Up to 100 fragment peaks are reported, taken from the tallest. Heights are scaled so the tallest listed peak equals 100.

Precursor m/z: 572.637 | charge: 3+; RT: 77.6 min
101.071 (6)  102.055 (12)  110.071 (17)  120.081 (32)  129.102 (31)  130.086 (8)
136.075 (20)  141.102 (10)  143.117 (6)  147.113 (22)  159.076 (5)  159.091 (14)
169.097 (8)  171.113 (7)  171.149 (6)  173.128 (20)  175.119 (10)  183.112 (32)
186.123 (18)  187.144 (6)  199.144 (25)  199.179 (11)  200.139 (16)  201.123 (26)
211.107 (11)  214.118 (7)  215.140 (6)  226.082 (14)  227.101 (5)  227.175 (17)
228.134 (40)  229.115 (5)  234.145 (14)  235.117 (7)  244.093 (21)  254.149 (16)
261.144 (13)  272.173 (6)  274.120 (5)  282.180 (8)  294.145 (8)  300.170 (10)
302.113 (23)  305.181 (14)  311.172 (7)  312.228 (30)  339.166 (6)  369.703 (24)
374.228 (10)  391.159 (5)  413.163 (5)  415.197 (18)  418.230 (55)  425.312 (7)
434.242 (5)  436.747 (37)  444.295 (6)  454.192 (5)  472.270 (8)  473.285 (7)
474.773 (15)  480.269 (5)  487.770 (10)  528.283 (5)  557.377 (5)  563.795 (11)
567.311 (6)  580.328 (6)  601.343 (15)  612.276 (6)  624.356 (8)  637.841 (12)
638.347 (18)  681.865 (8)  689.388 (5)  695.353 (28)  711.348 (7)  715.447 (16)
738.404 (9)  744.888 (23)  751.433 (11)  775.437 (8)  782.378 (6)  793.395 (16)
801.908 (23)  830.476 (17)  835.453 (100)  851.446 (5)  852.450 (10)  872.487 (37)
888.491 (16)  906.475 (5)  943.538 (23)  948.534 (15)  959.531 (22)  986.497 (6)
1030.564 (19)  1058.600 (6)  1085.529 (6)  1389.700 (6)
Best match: INVDDTVAHLAYVASK
Certainty: 99%
Intensity explained: 27%
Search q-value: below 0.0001
Matched peaks:
b2 228.134
y1-18 129.102
y13^2+ 695.353
y14^2+ 744.888
y15^2+ 801.908
y1 147.113
y9 959.531
imm Y 136.075
y6 638.347
imm H 110.071
y8 888.491
y15-17^2+ 793.395
a2 200.139
y2 234.145
y3 305.181
y12^2+ 637.841
y7 751.433
b2-17 211.107
y1-17 130.086
y5 567.311
y11^2+ 580.328
y13 1389.700
y10 1058.600
y9^2+ 480.269

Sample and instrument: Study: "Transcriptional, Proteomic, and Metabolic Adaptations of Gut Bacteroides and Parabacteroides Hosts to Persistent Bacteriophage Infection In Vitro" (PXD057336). Cleavage enzyme: trypsin. Measured on Orbitrap Exploris 480 (HCD).